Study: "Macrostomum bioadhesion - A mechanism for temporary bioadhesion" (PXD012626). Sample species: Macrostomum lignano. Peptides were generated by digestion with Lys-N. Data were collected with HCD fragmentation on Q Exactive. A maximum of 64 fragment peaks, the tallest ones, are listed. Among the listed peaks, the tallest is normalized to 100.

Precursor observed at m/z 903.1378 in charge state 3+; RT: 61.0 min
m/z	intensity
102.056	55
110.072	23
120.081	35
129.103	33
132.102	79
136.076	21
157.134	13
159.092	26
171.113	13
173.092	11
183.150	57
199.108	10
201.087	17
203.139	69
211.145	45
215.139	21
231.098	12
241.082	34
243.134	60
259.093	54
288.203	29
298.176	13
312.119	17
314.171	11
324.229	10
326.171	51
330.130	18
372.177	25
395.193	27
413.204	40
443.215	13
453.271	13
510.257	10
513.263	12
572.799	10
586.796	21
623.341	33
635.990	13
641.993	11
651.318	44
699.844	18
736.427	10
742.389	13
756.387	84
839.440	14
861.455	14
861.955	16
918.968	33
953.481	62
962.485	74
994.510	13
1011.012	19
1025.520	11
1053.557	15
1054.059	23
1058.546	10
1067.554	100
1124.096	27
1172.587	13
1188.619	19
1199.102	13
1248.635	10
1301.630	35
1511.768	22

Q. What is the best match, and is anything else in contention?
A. KSPRGSPEWFEPLPLDSPIIEEAL
ID confidence: 99%

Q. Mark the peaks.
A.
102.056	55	immonium E
110.072	23	?
120.081	35	immonium F
129.103	33	?
132.102	79	y1
136.076	21	?
157.134	13	?
159.092	26	immonium W
171.113	13	?
173.092	11	internal-EA-CO
183.150	57	internal-PL-CO
199.108	10	b2-NH3
201.087	17	internal-EA
203.139	69	y2
211.145	45	internal-PL
215.139	21	internal-IE-CO
231.098	12	internal-EE-CO
241.082	34	internal-EE-H2O
243.134	60	internal-IE
259.093	54	internal-EE
288.203	29	?
298.176	13	internal-SPI
312.119	17	internal-EEA-H2O
314.171	11	y3-H2O
324.229	10	internal-LPL
326.171	51	internal-PLD
330.130	18	internal-EEA
372.177	25	internal-IEE
395.193	27	?
413.204	40	internal-PLDS
443.215	13	y4-H2O
453.271	13	internal-PIIE
510.257	10	internal-PLDSP
513.263	12	b9^2
572.799	10	?
586.796	21	b10^2
623.341	33	internal-PLPLDS
635.990	13	?
641.993	11	?
651.318	44	b11^2
699.844	18	b12^2
736.427	10	?
742.389	13	?
756.387	84	b13^2
839.440	14	b8
861.455	14	b15^2
861.955	16	b15^2 iso1
918.968	33	b16^2
953.481	62	b17-H2O^2
962.485	74	b17^2
994.510	13	?
1011.012	19	b18^2
1025.520	11	b9
1053.557	15	?
1054.059	23	?
1058.546	10	b19-H2O^2
1067.554	100	b19^2
1124.096	27	b20^2
1172.587	13	b10
1188.619	19	b21^2
1199.102	13	?
1248.635	10	?
1301.630	35	b11
1511.768	22	b13